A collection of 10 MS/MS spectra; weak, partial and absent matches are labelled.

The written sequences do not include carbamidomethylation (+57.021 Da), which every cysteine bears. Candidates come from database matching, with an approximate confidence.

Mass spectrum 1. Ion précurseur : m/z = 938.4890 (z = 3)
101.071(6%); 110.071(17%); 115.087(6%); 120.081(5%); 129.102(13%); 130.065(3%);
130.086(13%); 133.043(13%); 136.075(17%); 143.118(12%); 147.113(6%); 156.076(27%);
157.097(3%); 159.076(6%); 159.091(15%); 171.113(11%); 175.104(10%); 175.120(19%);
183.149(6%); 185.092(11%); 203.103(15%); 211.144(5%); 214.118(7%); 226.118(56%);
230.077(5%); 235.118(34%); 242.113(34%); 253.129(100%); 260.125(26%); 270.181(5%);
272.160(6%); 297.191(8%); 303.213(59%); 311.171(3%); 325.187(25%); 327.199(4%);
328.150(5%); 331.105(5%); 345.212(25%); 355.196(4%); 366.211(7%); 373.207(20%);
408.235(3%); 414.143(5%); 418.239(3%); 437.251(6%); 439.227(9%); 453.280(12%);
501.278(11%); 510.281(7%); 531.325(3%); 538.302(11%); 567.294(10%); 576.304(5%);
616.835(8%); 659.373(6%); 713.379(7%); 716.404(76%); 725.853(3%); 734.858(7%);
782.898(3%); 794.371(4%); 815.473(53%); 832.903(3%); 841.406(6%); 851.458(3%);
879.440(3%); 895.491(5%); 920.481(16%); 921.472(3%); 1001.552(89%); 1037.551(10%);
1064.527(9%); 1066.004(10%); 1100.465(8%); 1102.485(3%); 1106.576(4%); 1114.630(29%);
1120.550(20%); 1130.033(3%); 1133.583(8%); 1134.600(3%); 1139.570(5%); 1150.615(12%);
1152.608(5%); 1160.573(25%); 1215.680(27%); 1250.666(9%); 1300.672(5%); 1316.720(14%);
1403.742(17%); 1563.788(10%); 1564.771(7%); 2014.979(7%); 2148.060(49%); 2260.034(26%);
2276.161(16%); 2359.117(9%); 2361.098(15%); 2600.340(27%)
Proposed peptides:
1. [Carbamyl]-GLPQVKPETASVCSTTLWVGQLDKR [good, 85%]
Explained peaks:
101.071 imm Q
129.102 VG-CO internal
133.043 imm C(cam)
157.097 VG internal
159.076 AS internal
159.091 imm W
175.120 y1+
183.149 LP-CO internal
185.092 TT-H2O internal
203.103 TT internal
211.144 LP internal
214.118 b2+
226.118 PQ internal
242.113 TAS-H2O internal
260.125 TAS internal
303.213 y2+
311.171 b3+
325.187 b6-NH3++
328.150 PET internal
355.196 KPE internal
408.235 y7++
418.239 y3+
439.227 b4+
453.280 PQVK internal
501.278 y8++
531.325 y4+
538.302 b5+
567.294 b11-H2O++
576.304 b11++
616.835 b12-H2O++
659.373 y5+
716.404 y6+
815.473 y7+
841.406 b16-H2O++
1001.552 y8+
1114.630 y9+
1133.583 b11-H2O+
1215.680 y10+
1250.666 b12+
1300.672 y23++
1316.720 y11+
1403.742 y12+
1563.788 y13+
2148.060 y19+
2276.161 y20+
2600.340 y23+

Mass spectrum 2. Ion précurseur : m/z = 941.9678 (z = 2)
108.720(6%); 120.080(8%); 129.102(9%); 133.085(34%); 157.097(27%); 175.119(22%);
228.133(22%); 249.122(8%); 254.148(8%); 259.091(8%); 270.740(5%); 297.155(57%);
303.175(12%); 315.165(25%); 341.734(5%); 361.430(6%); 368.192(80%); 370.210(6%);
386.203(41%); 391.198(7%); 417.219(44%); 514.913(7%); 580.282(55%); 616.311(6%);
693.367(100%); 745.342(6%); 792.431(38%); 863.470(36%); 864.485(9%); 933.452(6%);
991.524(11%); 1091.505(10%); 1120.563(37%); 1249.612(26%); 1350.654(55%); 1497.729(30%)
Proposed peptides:
1. [Carbamyl]-LASAFTEEQAVLYNQR [good, 90%]
Explained peaks:
120.080 imm F
129.102 a1+
157.097 b1+
175.119 y1+
228.133 b2+
249.122 FT internal
259.091 EE internal
297.155 b3-H2O+
303.175 y2+
315.165 b3+
368.192 b4-H2O+
386.203 b4+
391.198 LYN internal
417.219 y3+
580.282 y4+
616.311 b6-H2O+
693.367 y5+
745.342 b7-H2O+
792.431 y6+
863.470 y7+
933.452 p-NH3++
991.524 y8+
1091.505 b10+
1120.563 y9+
1249.612 y10+
1350.654 y11+
1497.729 y12+

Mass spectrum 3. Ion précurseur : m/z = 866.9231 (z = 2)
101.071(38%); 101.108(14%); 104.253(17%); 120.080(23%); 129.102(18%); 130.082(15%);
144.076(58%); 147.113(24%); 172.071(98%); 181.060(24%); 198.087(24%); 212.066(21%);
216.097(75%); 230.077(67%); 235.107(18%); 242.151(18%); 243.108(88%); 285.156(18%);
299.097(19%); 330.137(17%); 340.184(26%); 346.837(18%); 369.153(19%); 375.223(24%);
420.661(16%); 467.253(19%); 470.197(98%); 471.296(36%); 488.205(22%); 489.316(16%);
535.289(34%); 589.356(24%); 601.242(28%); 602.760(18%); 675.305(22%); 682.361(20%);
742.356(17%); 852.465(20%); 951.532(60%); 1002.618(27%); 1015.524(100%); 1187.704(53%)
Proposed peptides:
1. [Carbamyl]-QASGTMVYGLFM[Oxidation]LQK [good, 90%]
Explained peaks:
101.071 imm Q
101.108 imm K
120.080 imm F
129.102 y1-H2O+
144.076 a1+
147.113 y1+
172.071 b1+
198.087 ASG-H2O internal
216.097 ASG internal
242.151 LQ internal
243.108 b2+
330.137 b3+
369.153 b4-H2O+
470.197 b5-H2O+
488.205 b5+
535.289 y4+
601.242 b6-H2O+
682.361 y5+
852.465 y7+
951.532 y8-CH4SO+
1015.524 y8+

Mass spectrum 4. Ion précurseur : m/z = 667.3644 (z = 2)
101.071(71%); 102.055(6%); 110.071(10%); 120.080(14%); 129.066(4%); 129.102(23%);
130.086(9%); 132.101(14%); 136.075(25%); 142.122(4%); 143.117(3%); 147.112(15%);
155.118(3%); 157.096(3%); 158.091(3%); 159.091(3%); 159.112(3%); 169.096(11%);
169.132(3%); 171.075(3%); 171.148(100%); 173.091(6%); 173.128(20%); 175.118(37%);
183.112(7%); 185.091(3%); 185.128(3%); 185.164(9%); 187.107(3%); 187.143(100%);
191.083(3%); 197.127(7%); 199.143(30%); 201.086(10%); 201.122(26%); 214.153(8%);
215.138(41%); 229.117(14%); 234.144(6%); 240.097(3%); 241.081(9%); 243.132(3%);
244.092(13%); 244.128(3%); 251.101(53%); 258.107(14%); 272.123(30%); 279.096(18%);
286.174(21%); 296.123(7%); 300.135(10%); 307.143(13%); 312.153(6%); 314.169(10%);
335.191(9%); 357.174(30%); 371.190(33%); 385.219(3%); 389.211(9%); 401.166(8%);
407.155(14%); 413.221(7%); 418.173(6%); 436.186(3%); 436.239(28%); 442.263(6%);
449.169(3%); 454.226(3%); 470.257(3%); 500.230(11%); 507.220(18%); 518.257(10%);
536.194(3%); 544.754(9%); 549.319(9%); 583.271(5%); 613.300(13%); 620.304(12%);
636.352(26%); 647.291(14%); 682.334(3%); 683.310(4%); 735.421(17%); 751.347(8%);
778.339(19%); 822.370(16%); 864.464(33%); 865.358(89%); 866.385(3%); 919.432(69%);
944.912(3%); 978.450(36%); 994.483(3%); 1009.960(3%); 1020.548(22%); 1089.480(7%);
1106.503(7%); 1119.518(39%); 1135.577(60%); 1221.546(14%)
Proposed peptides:
1. VVDGVEVSITTSK [firm, 99%]
Explained peaks:
102.055 imm E
129.102 y1-H2O+
130.086 y1-NH3+
147.112 y1+
171.148 a2+
199.143 b2+
234.144 y2+
272.123 VDG internal
286.174 a3+
314.169 b3+
335.191 y3+
371.190 b4+
401.166 DGVE internal
436.239 y4+
442.263 a5+
470.257 b5+
549.319 y5+
636.352 y6+
735.421 y7+
864.464 y8+
1020.548 y10+
1135.577 y11+

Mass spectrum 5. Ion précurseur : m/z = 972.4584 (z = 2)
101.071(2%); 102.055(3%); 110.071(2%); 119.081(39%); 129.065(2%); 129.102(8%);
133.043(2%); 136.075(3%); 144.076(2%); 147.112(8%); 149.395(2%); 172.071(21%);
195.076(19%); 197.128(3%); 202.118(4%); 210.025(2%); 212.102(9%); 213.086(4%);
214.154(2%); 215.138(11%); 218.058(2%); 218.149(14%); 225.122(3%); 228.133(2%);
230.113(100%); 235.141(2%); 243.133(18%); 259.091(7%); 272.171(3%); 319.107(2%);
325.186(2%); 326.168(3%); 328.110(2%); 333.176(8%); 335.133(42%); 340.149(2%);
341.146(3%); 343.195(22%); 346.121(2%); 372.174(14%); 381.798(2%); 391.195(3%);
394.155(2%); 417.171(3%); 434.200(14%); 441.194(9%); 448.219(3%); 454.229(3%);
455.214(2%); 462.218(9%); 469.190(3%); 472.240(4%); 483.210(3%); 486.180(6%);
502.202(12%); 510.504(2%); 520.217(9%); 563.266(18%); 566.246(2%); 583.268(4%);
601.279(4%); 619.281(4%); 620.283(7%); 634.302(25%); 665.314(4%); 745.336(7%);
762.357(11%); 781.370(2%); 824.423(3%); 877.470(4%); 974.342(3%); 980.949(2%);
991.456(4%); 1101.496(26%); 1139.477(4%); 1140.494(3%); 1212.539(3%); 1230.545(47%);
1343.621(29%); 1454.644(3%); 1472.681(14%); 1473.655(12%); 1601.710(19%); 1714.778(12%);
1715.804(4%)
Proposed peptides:
1. TQLEELED[Dehydrated]ELQATEDAK [fair, 80%]
2. TQLEELEDE[Dehydrated]LQATEDAK [speculative, 10%]
Same sequence; the site is what is uncertain.
Explained peaks for the leading candidate:
101.071 imm Q
102.055 imm E
129.102 y1-H2O+
147.112 y1+
202.118 a2+
212.102 b2-H2O+
213.086 b2-NH3+
215.138 LE-CO internal
218.149 y2+
225.122 LE-H2O internal
230.113 b2+
243.133 LE internal
259.091 EE internal
325.186 b3-H2O+
326.168 b3-NH3+
328.110 TED-H2O internal
333.176 y3+
340.149 LED[Dehydrated] internal
343.195 b3+
346.121 TED internal
372.174 LEE internal
454.229 b4-H2O+
455.214 b4-NH3+
462.218 y4+
469.190 ELED[Dehydrated] internal
472.240 b4+
563.266 y5+
583.268 b5-H2O+
601.279 b5+
634.302 y6+
745.336 y7-NH3+
762.357 y7+
1101.496 y10+
1212.539 y11-H2O+
1230.545 y11+
1343.621 y12+
1454.644 y13-H2O+
1472.681 y13+
1601.710 y14+
1714.778 y15+

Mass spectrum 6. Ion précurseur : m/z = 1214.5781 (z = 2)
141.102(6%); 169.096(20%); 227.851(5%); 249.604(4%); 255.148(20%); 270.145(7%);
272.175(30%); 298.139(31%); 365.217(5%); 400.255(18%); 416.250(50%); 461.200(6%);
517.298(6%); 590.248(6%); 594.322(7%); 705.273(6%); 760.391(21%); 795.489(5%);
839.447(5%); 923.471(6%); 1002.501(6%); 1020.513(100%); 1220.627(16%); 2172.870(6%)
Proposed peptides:
1. WLPAEYEDGFSLPYGWTP[Oxidation]GVK [speculative, 35%]
Explained peaks:
141.102 PA-CO internal
169.096 PA internal
270.145 P[Oxidation]GV internal
272.175 a2+
298.139 PAE internal
416.250 y4+
461.200 PAEY internal
517.298 y5+
590.248 PAEYE internal
705.273 PAEYED internal
760.391 y7+
923.471 y8+
1002.501 y9-H2O+
1020.513 y9+
1220.627 y11+

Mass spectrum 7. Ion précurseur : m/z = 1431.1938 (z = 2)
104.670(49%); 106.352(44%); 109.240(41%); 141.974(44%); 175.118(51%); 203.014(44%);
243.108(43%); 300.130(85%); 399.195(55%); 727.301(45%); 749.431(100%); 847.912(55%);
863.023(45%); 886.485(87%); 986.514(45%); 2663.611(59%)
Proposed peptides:
1. [Carbamyl]-QAGVCFGDSGSPLVCNGLIHGIASFVR [tentative, 40%]
Explained peaks:
175.118 y1+
243.108 b2+
300.130 b3+
399.195 b4+
749.431 y7+
886.485 y8+

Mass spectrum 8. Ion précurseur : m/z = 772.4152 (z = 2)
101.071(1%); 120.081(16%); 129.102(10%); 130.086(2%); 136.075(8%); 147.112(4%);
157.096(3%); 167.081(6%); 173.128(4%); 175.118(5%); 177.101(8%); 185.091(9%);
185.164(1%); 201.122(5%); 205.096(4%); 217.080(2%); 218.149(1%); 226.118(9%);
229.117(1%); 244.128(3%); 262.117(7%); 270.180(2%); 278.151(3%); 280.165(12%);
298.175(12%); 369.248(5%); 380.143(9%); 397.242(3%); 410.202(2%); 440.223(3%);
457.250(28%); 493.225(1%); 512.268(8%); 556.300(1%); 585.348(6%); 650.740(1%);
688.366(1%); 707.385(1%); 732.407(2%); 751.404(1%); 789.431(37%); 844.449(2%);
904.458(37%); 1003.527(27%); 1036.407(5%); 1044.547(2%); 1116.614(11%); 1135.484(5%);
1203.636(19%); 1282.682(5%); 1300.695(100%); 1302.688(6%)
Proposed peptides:
1. [Carbamyl]-SIPSLVDGFKPGQR [good, 85%]
Explained peaks:
101.071 imm Q
120.081 imm F
157.096 PS-CO internal
167.081 PS-H2O internal
173.128 SL-CO internal
175.118 y1+
177.101 GF-CO internal
185.091 PS internal
201.122 SL internal
205.096 GF internal
226.118 b2-H2O+
244.128 b2+
280.165 IPS-H2O internal
298.175 IPS internal
397.242 PSLV internal
410.202 b4-H2O+
440.223 y4-NH3+
457.250 y4+
512.268 PSLVD internal
585.348 y5+
707.385 y13++
732.407 y6+
789.431 y7+
904.458 y8+
1003.527 y9+
1116.614 y10+
1203.636 y11+
1282.682 y12-H2O+
1300.695 y12+

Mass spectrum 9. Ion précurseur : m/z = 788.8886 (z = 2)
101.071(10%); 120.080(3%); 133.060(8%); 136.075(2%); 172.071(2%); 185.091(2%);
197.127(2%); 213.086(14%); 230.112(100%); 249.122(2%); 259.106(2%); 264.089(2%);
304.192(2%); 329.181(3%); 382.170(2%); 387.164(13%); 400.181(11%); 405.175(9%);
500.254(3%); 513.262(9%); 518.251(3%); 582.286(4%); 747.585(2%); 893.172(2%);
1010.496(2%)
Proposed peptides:
1. EFQLPSSQISMVPN [good, 90%]
Explained peaks:
101.071 imm Q
120.080 imm F
133.060 y1+
185.091 PS internal
197.127 VP internal
213.086 y2-NH3+
230.112 y2+
249.122 a2+
259.106 b2-H2O+
329.181 y3+
387.164 b3-H2O+
400.181 PSSQ internal
405.175 b3+
513.262 PSSQI internal

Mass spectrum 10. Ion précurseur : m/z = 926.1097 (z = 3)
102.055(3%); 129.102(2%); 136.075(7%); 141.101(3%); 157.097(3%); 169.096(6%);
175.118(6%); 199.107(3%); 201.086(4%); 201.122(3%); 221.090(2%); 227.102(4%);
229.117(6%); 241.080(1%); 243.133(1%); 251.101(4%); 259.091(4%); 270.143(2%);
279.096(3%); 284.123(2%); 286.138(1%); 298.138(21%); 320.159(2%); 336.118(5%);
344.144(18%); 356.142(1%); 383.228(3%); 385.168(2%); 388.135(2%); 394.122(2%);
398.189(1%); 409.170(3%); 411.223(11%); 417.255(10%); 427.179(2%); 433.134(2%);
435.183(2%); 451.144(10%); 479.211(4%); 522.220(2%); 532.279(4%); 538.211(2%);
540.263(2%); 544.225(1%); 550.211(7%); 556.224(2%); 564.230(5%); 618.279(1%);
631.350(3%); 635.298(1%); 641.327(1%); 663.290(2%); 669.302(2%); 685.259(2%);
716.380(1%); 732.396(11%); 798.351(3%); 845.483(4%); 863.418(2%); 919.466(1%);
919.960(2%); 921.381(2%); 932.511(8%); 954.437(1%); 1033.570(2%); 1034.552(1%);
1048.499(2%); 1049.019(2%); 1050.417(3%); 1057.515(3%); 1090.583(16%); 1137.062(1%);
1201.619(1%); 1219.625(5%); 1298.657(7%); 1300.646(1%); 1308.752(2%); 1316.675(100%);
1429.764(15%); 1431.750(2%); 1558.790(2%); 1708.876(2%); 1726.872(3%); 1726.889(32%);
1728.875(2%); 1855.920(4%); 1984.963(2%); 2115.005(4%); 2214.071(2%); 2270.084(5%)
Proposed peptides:
1. IDDYGVEEEPAELPEGTSLTVDNKR [firm, 99%]
Explained peaks:
102.055 imm E
129.102 GV-CO internal
136.075 imm Y
141.101 PA-CO internal
157.097 GV internal
169.096 PA internal
175.118 y1+
199.107 EP-CO internal
201.086 AE internal
201.122 a2+
221.090 YG internal
227.102 EP internal
229.117 b2+
241.080 EE-H2O internal
243.133 EL internal
251.101 DY-CO internal
259.091 EE internal
279.096 DY internal
284.123 PEG internal
286.138 GVE internal
298.138 EPA internal
320.159 YGV internal
336.118 DYG internal
344.144 b3+
356.142 EEP internal
385.168 PEGT internal
388.135 EEE internal
394.122 DDY internal
411.223 PAEL internal
417.255 y3+
427.179 EEPA internal
435.183 DYGV internal
451.144 DDYG internal
532.279 y4+
564.230 b5+
631.350 y5+
635.298 a6+
663.290 b6+
732.396 y6+
845.483 y7+
919.466 y17-H2O++
919.960 y17-NH3++
921.381 b8+
932.511 y8+
1033.570 y9+
1048.499 y19-H2O++
1050.417 b9+
1057.515 y19++
1090.583 y10+
1201.619 y11-H2O+
1219.625 y11+
1298.657 y12-H2O+
1316.675 y12+
1429.764 y13+
1558.790 y14+
1708.876 y16-H2O+
1726.889 y16+
1855.920 y17+
1984.963 y18+
2270.084 y21+

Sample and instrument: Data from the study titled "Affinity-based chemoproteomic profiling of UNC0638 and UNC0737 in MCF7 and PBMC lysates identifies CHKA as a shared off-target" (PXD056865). Sample from Homo sapiens. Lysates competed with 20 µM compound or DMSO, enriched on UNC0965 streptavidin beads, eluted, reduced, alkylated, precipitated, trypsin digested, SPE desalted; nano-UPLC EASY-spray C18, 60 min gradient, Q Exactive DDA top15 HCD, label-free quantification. Cleavage enzyme: trypsin. What were the spectra measured on? Q Exactive. Peaks come from MaxQuant's processed lists, in which most multiply charged fragments are given as 1+.